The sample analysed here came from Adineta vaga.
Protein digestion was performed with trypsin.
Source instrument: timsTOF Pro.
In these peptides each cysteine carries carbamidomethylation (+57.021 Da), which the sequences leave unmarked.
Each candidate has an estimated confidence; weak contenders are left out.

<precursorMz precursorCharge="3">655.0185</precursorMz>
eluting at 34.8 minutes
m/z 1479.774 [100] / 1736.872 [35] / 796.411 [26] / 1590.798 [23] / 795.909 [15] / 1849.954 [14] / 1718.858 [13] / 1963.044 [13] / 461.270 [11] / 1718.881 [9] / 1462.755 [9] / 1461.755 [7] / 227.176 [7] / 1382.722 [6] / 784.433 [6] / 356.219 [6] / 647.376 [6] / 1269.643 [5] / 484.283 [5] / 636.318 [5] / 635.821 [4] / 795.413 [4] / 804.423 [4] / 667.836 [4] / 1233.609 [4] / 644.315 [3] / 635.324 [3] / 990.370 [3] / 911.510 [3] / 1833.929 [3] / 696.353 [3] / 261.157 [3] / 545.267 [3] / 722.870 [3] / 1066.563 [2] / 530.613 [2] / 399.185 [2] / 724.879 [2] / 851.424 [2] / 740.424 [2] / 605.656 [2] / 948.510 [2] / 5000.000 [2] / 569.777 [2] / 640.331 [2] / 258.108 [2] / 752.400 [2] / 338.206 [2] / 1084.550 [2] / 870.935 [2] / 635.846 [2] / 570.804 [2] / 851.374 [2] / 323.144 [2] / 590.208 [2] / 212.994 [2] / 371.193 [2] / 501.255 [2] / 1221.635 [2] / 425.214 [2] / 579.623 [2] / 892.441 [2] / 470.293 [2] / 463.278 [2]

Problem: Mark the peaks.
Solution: y2 (261.157); y4 (461.270); y6 (647.376); y7 (784.433); y9 (1084.550); y11 (1269.643); y11^2+ (635.324); y12 (1382.722); y13 (1479.774); y14^2+ (804.423); y15 (1736.872); y16 (1849.954); b2 (227.176); b3 (356.219); b4 (484.283); b14^2+ (795.413); y9-18 (1066.563); y13-18 (1461.755); y13-17 (1462.755); y14-17 (1590.798); y14-17^2+ (795.909); y15-18 (1718.858); b3-18 (338.206); prec (1963.044); internal EQ (258.108); internal LEQ (371.193); internal PIGQHY (696.353); y11^2+ isotope (635.821); y11^2+ 2nd isotope (636.318); y14-17^2+ isotope (796.411)

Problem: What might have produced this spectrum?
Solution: LLEQPIGQHYHSVSINK
Certainty: 0.99
Alternative assignments: none

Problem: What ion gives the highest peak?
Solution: The annotation at m/z 1479.774 is y13, which stands for the last 13 residues (PIGQHYHSVSINK), charge 1+.

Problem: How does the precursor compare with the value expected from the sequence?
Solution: With a calculated m/z of 655.0180, the error comes to +0.7 ppm.

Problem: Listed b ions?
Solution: b2, b3, b4 and b14.

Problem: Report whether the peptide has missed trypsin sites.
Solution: The peptide contains none.